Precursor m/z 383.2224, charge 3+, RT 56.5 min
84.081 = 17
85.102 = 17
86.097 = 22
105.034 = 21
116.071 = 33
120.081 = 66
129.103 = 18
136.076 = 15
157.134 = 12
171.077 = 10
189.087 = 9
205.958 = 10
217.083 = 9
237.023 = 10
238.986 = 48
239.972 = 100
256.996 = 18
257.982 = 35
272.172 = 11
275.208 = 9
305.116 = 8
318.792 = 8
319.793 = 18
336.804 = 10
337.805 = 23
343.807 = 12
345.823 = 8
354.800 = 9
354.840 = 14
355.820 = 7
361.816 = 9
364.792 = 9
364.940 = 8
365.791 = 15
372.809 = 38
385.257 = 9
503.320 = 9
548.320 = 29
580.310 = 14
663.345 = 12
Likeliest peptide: FGNINVVEKK (weak)
Peak assignments: 275.208 y2 | 503.320 y4 | 129.103 y1-H2O | 84.081 immonium K-NH3 | 86.097 immonium L/I | 120.081 immonium F

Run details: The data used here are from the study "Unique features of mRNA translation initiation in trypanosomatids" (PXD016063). Species in the dataset: Leishmania tarentolae and Trypanosoma cruzi strain CL Brener. Peptides were generated by digestion with trypsin. The mass spectrometer was Q Exactive.